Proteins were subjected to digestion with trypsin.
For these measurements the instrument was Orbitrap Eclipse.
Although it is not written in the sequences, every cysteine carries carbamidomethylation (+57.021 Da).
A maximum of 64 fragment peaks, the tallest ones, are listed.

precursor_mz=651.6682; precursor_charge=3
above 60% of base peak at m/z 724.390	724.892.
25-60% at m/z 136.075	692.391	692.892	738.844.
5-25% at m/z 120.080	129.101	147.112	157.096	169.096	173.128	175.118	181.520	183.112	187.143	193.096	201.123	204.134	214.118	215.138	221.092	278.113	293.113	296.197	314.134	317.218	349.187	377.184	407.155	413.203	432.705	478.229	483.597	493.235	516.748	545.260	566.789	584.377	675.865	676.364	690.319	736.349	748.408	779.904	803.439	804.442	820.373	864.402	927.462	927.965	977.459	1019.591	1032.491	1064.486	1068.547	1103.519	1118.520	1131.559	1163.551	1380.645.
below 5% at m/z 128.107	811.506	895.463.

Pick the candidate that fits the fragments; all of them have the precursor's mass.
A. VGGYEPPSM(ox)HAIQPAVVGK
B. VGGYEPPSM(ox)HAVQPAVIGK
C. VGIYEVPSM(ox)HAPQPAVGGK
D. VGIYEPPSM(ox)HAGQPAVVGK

VGGYEPPSM(ox)HAVQPAVIGK, choice B.

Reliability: 99%
Interpreted peaks:
129.101 → a2
136.075 → Y immonium
147.112 → y1
157.096 → b2
204.134 → y2
214.118 → b3
278.113 → internal GGY
317.218 → y3
349.187 → a4
377.184 → b4
407.155 → internal GGYE
584.377 → y6
675.865 → y13++
676.364 → y13++ M+1
692.391 → y14-CH4SO++
692.892 → y14-CH4SO++ M+1
724.390 → y14++
724.892 → y14++ M+1
779.904 → y15-H2O++
811.506 → y8
895.463 → y18-CH4SO++
927.462 → y18++
927.965 → y18++ M+1
1019.591 → y10